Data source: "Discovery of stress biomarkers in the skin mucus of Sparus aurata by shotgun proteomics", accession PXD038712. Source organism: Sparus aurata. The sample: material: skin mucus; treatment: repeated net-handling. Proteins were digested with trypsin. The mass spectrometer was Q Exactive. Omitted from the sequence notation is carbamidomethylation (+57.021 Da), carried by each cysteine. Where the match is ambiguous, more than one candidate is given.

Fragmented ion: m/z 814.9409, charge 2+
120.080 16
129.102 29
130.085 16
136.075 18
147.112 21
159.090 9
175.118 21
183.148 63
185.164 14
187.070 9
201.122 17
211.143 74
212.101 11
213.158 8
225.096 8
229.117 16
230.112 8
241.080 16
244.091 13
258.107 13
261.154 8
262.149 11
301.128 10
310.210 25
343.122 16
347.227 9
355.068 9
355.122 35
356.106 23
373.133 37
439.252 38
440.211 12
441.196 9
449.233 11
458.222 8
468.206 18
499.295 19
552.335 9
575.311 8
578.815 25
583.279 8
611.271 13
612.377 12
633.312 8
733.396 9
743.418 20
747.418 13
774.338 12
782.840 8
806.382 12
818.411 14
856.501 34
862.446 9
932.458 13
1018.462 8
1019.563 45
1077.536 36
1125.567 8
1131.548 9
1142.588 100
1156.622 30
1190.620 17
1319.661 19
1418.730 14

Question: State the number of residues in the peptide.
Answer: Length: 15 residues.

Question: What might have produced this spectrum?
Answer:
1) PLVEISQDGETLSIK 99%

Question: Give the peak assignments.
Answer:
- 211.143: b2
- 183.148: a2
- 439.252: b4
- 1077.536: y10
- 129.102: y1-H2O
- 310.210: b3
- 147.112: y1
- 1319.661: y12
- 1190.620: y11
- 130.085: y1-NH3
- 1418.730: y13
- 747.418: y7
- 862.446: y8
- 347.227: y3
- 552.335: b5
- 458.222: EISQ internal

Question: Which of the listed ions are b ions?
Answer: b2, b3, b4 and b5.

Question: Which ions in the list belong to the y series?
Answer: y1, y3, y7, y8, y10, y11, y12 and y13.